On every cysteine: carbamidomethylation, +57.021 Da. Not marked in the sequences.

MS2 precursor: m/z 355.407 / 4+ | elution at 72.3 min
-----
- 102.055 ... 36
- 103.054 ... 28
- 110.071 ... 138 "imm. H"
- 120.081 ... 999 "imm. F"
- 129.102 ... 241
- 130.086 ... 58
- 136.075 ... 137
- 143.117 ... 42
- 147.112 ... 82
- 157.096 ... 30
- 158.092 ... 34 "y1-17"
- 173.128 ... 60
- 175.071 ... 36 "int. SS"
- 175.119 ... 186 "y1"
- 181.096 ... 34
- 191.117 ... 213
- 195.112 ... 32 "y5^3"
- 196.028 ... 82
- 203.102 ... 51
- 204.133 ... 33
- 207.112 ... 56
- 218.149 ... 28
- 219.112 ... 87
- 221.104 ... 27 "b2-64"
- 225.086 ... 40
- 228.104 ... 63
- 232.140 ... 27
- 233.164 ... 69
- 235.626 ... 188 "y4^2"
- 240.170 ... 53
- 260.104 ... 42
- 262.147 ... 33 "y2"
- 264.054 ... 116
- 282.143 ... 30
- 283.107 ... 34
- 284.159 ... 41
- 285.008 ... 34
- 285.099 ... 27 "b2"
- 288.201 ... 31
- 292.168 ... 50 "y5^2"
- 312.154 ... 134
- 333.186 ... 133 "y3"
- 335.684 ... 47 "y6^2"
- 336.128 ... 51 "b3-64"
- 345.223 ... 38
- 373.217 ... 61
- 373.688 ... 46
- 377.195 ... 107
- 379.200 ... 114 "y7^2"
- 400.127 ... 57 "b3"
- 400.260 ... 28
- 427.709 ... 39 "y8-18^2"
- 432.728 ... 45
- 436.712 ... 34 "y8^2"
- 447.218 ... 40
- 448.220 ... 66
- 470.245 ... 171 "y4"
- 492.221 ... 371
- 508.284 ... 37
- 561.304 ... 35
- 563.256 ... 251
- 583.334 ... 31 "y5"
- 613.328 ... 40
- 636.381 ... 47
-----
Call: M[+15.9949]HDFDSSIHASR (prob. 99%)
Elemental formula: C58H87N19O21S
Theoretical neutral mass: 1417.6045 Da
Intensity explained: 43%
Cleavages seen: 10 of 11
Measured neutral mass: 1417.599 Da

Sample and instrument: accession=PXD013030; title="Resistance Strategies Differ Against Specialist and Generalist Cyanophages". Conditions of this sample: organism: Synechococcus; treatment: cyanophage infection. Peptides were produced with trypsin as the protease. Instrument: Q Exactive, HCD.